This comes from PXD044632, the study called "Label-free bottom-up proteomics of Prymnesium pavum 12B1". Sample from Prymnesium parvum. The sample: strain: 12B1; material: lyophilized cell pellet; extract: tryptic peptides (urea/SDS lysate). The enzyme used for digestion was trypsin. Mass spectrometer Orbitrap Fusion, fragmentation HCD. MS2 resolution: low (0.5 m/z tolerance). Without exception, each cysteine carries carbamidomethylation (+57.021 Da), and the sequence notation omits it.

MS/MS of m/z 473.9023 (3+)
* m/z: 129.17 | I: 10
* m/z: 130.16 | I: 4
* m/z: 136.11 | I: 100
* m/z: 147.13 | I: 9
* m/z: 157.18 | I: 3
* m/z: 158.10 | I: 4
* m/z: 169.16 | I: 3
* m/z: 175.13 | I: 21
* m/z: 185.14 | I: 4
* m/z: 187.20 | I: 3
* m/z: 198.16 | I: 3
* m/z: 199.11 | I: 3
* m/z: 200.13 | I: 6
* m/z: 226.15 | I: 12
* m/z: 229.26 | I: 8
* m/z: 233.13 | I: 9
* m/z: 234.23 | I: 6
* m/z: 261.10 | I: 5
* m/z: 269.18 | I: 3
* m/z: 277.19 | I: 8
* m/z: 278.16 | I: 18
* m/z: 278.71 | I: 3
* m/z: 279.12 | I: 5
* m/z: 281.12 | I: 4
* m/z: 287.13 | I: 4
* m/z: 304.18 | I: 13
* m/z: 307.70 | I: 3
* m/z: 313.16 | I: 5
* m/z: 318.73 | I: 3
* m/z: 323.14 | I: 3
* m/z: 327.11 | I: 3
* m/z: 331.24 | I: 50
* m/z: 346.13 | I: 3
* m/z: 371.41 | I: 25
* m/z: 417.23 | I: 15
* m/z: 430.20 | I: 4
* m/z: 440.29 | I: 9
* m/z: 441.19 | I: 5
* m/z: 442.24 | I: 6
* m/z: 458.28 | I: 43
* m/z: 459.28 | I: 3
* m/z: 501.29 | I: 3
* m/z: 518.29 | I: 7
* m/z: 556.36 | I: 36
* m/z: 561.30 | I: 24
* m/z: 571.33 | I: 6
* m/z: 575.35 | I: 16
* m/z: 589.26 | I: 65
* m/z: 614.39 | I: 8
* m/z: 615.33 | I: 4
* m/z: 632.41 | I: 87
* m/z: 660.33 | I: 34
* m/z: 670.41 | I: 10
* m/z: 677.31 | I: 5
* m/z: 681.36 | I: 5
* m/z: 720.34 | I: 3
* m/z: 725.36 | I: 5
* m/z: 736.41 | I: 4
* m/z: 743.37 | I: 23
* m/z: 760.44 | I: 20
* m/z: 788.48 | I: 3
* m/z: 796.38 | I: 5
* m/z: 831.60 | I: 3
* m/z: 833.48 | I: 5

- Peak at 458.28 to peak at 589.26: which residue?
  Observed difference: 130.98. Matching residue: methionine (M). Residue mass: 131.04.

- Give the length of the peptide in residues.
  Length: 13 residues.

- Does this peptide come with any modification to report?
  No, there is none to report.

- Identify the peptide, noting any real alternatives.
  RVDSMAQGGTLER
Est. probability: 0.99

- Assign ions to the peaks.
  175.13: y1 +R
304.18: y2 +E
417.23: y3 +L
518.29: y4 +T
575.35: y5 +G
760.44: y7 +QG
831.60: y8 +A
458.28: b4
589.26: b5 +M
660.33: b6 +A
788.48: b7 +Q
157.18: y1-H2O
158.10: y1-NH3
287.13: y2-NH3
501.29: y4-NH3
743.37: y7-NH3
440.29: b4-H2O
571.33: b5-H2O
129.17: a1
561.30: a5
614.39: b12-H2O++ or y6-H2O
632.41: y6 or y12++
459.28: b4 isotope

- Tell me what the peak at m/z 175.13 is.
  That's y1 at m/z 175.13, in other words the last residue (R), charge 1+.